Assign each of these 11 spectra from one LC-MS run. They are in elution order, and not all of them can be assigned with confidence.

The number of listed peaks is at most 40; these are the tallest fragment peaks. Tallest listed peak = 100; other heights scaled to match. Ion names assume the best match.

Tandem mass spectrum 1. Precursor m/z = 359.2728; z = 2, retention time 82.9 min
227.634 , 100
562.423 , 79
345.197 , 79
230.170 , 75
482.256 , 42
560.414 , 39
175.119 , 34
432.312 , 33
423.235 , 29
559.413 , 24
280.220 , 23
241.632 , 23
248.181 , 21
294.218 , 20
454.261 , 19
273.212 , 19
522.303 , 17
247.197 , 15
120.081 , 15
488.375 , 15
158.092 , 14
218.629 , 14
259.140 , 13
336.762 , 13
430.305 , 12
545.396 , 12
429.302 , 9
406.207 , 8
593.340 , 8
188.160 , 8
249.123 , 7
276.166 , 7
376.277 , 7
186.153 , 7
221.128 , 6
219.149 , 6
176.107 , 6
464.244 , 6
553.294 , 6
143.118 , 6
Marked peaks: none
Rank 1: no confident match

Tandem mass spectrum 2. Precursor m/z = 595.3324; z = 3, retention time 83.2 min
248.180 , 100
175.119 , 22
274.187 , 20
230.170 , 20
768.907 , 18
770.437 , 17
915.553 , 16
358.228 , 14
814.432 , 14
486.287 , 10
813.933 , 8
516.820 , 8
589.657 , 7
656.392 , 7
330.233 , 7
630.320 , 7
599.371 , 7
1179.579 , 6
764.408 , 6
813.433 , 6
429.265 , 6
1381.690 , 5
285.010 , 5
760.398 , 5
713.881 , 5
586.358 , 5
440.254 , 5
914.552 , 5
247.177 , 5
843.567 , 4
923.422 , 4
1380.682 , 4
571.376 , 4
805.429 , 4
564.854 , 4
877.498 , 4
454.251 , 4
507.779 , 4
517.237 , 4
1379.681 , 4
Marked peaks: none
Rank 1: none found

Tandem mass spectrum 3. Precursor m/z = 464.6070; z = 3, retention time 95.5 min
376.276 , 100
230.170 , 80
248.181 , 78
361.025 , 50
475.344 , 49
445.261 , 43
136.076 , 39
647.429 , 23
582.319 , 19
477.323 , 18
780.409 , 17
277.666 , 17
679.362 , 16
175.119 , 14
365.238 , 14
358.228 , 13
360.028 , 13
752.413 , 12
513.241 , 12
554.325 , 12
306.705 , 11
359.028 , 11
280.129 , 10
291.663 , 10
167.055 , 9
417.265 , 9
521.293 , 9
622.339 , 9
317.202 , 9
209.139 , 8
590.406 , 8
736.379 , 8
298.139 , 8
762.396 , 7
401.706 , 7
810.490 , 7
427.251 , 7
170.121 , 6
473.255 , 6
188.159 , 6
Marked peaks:
376.276: y(1)
477.323: y(2)
590.406: y(3)
647.429: y(4)
810.490: y(5)
358.228: b(2)
445.261: b(3)
582.319: b(4)
291.663: b(4)++
401.706: b(6)++
427.251: b(3)-H2O
417.265: a(3)
554.325: a(4)
136.076: Y immonium
230.170: intact tag
Rank 1: [+229.1629]-GASHYGLTK[+229.1629] (fairly high)

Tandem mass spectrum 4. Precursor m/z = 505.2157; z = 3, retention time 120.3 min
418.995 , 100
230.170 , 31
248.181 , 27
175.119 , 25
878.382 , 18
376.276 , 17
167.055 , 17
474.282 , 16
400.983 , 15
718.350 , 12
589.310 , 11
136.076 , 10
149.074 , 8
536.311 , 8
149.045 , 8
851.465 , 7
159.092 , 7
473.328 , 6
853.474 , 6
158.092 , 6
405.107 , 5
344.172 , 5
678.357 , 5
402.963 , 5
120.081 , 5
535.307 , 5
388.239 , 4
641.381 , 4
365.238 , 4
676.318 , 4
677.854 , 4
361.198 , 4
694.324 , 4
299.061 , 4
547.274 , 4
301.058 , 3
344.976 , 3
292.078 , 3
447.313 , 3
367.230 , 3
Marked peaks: none
Rank 1: unassigned

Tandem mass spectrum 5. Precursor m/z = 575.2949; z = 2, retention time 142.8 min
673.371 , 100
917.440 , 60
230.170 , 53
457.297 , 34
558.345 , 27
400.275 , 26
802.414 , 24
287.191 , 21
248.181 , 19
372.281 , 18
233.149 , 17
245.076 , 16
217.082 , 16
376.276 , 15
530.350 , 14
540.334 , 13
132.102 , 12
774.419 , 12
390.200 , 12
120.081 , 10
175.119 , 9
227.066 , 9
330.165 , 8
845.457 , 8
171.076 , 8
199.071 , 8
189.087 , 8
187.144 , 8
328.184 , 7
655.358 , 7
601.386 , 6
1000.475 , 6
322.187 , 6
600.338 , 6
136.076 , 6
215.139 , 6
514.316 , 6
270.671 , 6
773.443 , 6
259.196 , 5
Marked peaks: none
Rank 1: unidentified

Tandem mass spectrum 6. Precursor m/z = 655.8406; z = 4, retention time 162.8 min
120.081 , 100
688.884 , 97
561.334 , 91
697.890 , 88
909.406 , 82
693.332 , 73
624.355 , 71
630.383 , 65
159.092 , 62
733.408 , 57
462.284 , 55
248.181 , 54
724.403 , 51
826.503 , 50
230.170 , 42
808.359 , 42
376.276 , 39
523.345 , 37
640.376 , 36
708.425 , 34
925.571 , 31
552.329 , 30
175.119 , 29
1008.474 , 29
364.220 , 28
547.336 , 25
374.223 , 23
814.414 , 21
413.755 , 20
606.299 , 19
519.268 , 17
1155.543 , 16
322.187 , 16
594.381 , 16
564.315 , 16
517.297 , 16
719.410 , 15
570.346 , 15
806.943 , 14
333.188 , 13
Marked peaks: none
Rank 1: no reliable match

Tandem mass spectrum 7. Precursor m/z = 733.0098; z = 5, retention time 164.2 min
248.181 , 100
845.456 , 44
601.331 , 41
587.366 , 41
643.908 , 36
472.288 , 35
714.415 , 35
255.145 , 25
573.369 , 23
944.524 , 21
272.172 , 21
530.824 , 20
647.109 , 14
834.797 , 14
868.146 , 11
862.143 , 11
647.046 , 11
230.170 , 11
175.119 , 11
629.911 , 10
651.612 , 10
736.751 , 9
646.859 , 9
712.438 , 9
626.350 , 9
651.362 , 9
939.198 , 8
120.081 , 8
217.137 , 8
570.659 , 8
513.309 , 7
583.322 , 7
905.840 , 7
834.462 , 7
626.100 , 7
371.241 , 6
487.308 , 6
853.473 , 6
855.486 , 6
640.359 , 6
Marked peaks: none
Rank 1: no confident match

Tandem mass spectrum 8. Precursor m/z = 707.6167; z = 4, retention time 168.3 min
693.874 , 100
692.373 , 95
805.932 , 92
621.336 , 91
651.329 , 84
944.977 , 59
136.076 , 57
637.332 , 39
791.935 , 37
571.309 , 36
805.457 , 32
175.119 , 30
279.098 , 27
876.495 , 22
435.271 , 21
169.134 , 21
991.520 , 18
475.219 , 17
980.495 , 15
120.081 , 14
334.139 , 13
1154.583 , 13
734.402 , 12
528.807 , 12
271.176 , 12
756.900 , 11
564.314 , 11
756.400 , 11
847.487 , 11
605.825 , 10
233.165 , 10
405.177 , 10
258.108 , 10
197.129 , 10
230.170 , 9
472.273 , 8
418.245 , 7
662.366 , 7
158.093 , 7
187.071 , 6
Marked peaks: none
Rank 1: unidentified

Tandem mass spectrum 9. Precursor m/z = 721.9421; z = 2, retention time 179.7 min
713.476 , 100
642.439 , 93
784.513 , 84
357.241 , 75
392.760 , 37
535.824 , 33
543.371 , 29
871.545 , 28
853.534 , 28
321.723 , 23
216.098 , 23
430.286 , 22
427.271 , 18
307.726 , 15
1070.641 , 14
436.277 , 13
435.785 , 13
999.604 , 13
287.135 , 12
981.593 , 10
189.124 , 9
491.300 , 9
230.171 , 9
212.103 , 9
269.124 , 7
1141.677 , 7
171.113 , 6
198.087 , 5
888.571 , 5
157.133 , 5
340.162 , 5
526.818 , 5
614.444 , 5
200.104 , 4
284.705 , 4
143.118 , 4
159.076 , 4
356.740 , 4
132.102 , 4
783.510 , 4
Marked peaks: none
Rank 1: no confident match

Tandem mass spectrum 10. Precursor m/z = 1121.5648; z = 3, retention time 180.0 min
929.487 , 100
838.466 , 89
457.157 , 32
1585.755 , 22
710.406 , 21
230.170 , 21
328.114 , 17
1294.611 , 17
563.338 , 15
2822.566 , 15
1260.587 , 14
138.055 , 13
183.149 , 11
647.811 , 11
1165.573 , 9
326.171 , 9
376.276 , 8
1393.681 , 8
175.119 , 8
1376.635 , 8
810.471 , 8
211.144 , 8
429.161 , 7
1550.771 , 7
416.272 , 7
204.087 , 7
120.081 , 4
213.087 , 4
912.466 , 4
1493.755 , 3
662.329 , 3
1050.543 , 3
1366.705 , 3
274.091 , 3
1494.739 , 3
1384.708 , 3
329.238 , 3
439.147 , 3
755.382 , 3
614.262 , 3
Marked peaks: none
Rank 1: unidentified

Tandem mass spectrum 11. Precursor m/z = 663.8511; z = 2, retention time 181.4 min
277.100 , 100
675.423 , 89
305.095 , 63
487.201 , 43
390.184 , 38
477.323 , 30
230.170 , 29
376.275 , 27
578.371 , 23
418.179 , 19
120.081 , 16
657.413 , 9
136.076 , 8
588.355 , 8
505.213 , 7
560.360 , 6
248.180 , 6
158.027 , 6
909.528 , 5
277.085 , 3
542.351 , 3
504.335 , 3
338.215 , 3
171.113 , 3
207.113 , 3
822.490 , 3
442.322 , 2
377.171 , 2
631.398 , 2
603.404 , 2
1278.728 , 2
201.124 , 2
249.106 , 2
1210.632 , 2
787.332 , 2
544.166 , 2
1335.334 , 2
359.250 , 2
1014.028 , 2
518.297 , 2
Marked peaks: none
Rank 1: no reliable match

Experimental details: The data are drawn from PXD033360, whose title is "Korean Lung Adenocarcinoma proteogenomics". The sample is from Homo sapiens. Sample details: material: lung tissue; clinical group: never-smoker lung adenocarcinoma without EGFR or ALK alteration; extract: tryptic peptides, high-pH reversed-phase fraction, global proteome; fraction: 8. The digest was prepared with trypsin. Note that the data were acquired on Q Exactive with HCD fragmentation.